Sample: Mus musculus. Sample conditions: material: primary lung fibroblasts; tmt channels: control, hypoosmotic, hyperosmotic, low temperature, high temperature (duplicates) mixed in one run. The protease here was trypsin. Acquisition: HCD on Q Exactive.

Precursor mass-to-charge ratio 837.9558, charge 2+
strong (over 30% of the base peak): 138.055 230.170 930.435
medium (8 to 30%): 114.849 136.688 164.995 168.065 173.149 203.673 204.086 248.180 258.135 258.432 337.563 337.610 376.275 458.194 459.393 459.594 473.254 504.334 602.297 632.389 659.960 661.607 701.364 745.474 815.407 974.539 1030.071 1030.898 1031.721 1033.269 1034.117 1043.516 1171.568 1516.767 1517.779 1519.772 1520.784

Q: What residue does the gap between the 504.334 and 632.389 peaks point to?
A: It works out to 128.055, which fits glutamine (Q) (residue mass 128.059).

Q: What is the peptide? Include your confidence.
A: [+229.1629]-GGEEVNDLQQK[+229.1629]
Match confidence: high, 99%

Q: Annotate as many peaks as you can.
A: y1 at 376.275 | y2 at 504.334 | y3 at 632.389 | y4 at 745.474 | y6 at 974.539 | b3 at 473.254 | b4 at 602.297 | b5 at 701.364 | b6 at 815.407 | b7 at 930.435 | b8 at 1043.516 | b9 at 1171.568 | tag ion at 230.170